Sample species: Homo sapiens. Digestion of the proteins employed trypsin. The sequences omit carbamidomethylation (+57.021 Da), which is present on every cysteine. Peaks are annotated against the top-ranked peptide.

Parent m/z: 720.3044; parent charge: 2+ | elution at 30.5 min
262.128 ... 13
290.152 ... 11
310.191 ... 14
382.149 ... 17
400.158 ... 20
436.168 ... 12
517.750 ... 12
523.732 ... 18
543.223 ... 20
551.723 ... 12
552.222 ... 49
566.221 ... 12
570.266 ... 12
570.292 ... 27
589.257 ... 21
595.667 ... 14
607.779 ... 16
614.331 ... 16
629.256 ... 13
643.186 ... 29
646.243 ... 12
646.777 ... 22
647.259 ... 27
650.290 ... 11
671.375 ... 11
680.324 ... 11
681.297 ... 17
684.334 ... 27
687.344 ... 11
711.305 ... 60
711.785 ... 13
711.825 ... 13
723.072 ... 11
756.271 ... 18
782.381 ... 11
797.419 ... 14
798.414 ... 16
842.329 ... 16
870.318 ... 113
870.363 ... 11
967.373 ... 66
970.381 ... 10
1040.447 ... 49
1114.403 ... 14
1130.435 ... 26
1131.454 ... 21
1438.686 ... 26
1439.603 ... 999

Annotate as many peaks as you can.
382.149 → b3-H2O
400.158 → b3
570.292 → y4
589.257 → y8^2
643.186 → b4
646.777 → y9^2
647.259 → b9^2
684.334 → y5
711.305 → parent-H2O^2
711.785 → parent-NH3^2
756.271 → b5
797.419 → y6
870.318 → b6
967.373 → b7
1040.447 → y7
1130.435 → b8
1439.603 → parent

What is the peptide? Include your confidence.
1) FDHY[+79.9663]LNPYYK (0.99)

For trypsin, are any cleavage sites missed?
Count: 0.

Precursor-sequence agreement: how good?
Calculated m/z: 720.3052; error: -1.1 ppm.

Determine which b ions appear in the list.
b3, b4, b5, b6, b7, b8 and b9.

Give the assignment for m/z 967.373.
It is b7 at m/z 967.373: the first 7 residues (FDHYLNP), charge 1+.